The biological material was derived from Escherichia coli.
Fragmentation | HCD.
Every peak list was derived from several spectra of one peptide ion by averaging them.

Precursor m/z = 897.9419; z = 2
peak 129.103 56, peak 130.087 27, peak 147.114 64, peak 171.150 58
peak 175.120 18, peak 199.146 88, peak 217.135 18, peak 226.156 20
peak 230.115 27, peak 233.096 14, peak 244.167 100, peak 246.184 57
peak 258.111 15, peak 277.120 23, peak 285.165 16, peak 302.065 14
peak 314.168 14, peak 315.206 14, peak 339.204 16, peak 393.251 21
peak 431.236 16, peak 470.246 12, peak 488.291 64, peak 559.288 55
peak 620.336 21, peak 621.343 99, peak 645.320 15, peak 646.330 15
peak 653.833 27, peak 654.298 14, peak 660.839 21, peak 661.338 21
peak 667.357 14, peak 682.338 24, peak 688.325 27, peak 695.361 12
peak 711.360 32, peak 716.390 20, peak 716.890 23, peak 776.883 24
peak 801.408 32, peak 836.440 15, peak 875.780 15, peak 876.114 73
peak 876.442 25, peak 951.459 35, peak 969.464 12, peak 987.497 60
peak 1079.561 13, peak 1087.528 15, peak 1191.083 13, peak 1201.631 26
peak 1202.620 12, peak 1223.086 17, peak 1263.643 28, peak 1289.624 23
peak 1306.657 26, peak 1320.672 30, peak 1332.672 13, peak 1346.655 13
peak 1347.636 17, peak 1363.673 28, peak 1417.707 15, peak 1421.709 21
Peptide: VVM(co2)TGPSKDNTPMFVK
Match confidence: almost certain
Modifications: carboxylation on M3
Molecular formula: C78H127N19O25S2
Monoisotopic mass: 1793.8692 Da
Share of listed intensity explained: 38%
Bonds covered: 11 of 15
Protein match: Glyceraldehyde-3-phosphate dehydrogenase A (gapA, P0A9B2)
Residues: 117-132
Protein's organism: Escherichia coli
Residues the ladder does not order: P6-S7, N10-T11, P12-M13
Marked peaks: 129.10 y1-18 | 130.09 y1-17 | 147.11 y1 | 171.15 a2 | 199.15 b2 | 246.18 y2 | 393.25 y3 | 621.34 y5 | 660.84 y12^2+ | 661.34 y12^2+ 13C | 711.36 y13^2+ | 836.44 y7 | 951.46 y8 | 1079.56 y9 | 1263.64 y11 | 1320.67 y12 | 1421.71 y13